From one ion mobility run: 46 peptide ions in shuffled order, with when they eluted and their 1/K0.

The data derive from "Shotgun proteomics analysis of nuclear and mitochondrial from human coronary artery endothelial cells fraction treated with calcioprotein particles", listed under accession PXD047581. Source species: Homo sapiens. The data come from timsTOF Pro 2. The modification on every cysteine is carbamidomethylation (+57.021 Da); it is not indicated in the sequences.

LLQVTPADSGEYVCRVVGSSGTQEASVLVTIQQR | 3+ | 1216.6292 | 45.1 min | 1.206
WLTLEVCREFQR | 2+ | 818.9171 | 35.3 min | 1.098
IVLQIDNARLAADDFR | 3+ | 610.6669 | 36.5 min | 0.873
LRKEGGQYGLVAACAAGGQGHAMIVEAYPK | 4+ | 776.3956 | 26.3 min | 1.043
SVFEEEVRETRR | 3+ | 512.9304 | 12.6 min | 0.780
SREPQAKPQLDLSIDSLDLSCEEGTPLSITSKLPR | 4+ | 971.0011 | 44.6 min | 1.099
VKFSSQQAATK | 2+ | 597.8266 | 7.7 min | 0.915
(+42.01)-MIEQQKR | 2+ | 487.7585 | 10.1 min | 0.853
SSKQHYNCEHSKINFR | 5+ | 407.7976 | 7.6 min | 0.746
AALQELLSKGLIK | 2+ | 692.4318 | 38.2 min | 1.037
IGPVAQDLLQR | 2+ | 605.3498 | 28.9 min | 0.918
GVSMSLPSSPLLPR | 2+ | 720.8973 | 41.2 min | 1.003
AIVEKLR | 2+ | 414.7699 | 9.6 min | 0.821
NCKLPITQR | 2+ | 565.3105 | 10.2 min | 0.882
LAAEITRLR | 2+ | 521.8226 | 16.0 min | 0.898
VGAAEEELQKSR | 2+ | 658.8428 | 8.9 min | 0.991
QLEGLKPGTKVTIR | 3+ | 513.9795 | 15.9 min | 0.863
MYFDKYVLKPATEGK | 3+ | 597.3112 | 25.7 min | 0.883
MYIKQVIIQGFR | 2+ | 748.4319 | 32.7 min | 1.037
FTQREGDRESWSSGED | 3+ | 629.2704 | 10.9 min | 0.808
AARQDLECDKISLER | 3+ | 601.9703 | 14.9 min | 0.849
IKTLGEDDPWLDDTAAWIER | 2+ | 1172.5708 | 46.1 min | 1.246
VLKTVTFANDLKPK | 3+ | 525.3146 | 20.4 min | 0.820
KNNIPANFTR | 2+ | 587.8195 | 11.2 min | 0.882
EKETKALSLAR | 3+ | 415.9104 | 8.7 min | 0.764
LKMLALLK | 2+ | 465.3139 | 28.4 min | 0.839
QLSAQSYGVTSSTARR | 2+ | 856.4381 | 12.0 min | 1.160
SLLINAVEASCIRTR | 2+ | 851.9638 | 31.4 min | 1.151
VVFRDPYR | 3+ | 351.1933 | 14.6 min | 0.710
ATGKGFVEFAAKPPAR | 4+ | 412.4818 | 16.9 min | 0.819
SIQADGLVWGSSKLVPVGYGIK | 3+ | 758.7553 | 43.6 min | 1.041
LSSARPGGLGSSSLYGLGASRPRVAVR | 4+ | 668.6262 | 24.3 min | 0.976
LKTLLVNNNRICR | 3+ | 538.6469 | 14.5 min | 0.824
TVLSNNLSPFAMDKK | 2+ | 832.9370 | 29.0 min | 1.071
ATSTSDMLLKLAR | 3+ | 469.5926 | 28.6 min | 0.763
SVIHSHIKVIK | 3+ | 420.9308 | 8.8 min | 0.750
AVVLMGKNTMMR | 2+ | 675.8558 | 19.5 min | 1.017
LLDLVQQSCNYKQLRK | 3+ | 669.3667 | 22.6 min | 0.896
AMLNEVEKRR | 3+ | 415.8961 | 8.7 min | 0.712
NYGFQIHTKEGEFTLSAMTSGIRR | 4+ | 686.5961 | 34.7 min | 0.944
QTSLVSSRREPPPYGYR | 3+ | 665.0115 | 13.6 min | 0.896
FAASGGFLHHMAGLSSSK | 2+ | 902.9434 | 23.5 min | 1.185
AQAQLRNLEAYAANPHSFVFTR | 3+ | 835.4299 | 35.5 min | 1.053
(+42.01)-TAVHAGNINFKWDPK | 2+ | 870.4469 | 30.3 min | 1.129
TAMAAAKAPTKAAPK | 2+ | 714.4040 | 7.8 min | 1.031
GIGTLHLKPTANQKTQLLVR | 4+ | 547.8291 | 21.5 min | 0.882